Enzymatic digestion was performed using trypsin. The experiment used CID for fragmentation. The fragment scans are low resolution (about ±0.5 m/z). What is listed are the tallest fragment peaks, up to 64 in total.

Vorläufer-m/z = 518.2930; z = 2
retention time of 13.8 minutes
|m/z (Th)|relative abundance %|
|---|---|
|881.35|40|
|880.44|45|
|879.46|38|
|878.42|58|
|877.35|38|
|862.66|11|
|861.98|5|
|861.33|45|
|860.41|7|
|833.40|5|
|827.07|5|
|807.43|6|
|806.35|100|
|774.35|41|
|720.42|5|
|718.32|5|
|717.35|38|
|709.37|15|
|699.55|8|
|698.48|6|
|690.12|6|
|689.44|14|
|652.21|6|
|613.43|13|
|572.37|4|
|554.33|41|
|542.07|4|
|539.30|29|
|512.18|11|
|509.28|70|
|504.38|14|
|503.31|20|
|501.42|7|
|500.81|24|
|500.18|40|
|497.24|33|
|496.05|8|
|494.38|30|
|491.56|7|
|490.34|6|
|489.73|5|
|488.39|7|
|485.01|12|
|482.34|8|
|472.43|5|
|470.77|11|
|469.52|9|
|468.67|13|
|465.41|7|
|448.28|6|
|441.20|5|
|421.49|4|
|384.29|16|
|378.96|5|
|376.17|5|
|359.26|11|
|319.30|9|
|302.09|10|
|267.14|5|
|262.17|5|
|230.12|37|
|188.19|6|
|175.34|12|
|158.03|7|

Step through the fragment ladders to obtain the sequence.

The precursor, m/z 518.2930 with charge state 2+, has neutral mass 1034.571 Da.

The y ladder begins at 19.018 (water plus a proton) and is read from the C-terminus:
y1 175.34: +156.32 = R
y2 262.17: +86.83 = S
y3 319.30: +57.13 = G
y4 482.34: +163.04 = Y
y5 539.30: +56.96 = G
y6 652.21: +112.91 = L/I
y7 709.37: +57.16 = G
Last y ion to MH+: 326.21 = P with the terminal +229.16

We read the b series from the N-terminus, starting from a proton (1.007):
b2 384.29: +383.28 = a gap that fits G + P, after taking off the terminal +229.16 (order open)
b3 497.24: +112.95 = L/I
b4 554.33: +57.09 = G
b5 717.35: +163.02 = Y
b6 774.35: +57.00 = G
b7 861.33: +86.98 = S
Last b ion to whole peptide (MH+, less water): 156.24 = R

With a calculated mass of 1034.571 Da, (tmt)-PGLGYGSR is the matched peptide. The mass differences alone cannot distinguish L from I.

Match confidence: 0.99
Labelled peaks:
- 158.03: y_1-NH3+
- 175.34: y_1+
- 262.17: y_2+
- 302.09: y_3-NH3+
- 319.30: y_3+
- 384.29: b_2+
- 482.34: y_4+
- 497.24: b_3+
- 509.28: prec-H2O++
- 539.30: y_5+
- 554.33: b_4+
- 652.21: y_6+
- 689.44: a_5+
- 709.37: y_7+
- 717.35: b_5+
- 718.32: b_5+ isotope
- 774.35: b_6+
- 861.33: b_7+